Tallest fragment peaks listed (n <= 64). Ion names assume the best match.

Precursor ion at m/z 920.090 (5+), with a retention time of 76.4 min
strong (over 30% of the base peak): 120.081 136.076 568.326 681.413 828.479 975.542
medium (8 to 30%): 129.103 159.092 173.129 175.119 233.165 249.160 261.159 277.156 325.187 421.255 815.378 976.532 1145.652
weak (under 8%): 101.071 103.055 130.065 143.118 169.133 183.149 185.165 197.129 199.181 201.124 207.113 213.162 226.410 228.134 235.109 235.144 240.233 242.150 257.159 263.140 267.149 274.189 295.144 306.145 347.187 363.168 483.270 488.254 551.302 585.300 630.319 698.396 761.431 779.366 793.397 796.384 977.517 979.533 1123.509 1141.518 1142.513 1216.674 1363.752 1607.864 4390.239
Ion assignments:
101.071 Imm-Q
120.081 Imm-F
136.076 Imm-Y
169.133 int PV-CO
173.129 int VT-CO
175.119 y1
185.165 int VI-CO
197.129 int PV
201.124 int VT
207.113 int YA-CO
213.162 int VI
228.134 int NL
233.165 int LF-CO
235.109 int YA
235.144 int YV-CO
242.150 int AGL
249.160 a2
257.159 y2-NH3
261.159 int LF
263.140 int YV
267.149 int FF-CO
274.189 y2
277.156 b2
295.144 int FF
306.145 int YAA
325.187 int PVQ
363.168 int QYA
421.255 y3
488.254 int PVQY
551.302 y4-NH3
568.326 y4
681.413 y5
779.366 b6-NH3
796.384 b6
828.479 y6
975.542 y7
1123.509 b9-H2O
1141.518 b9
1142.513 b9 M+1
1145.652 y9
1216.674 y10
1363.752 y11
1607.864 y13
Peptide matches: {"YLYENLEESPVQYAAYVTVGGITSVIKLMFAGLFFLFFVR as its M+1 isotope": "85%", "none of these": "15%"}
PTMs: none
Chemical formula: C223H328N46O57S
Source protein: Saccharopine dehydrogenase-like oxidoreductase (SCCPDH, Q8NBX0)
Organism: Homo sapiens
Observed mass: 4595.414 Da (M+1 peak)
Order not shown by the fragments: Y1-L2, Y3-L6, E7-S9, P10-K27, L28-M29, G32-L33

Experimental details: Sample species: Homo sapiens. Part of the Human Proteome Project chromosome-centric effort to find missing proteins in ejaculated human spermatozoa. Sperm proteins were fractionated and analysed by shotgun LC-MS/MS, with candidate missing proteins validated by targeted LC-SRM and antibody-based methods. The sample: material: ejaculated spermatozoa. Protein digestion was performed with trypsin. Fragmented using HCD.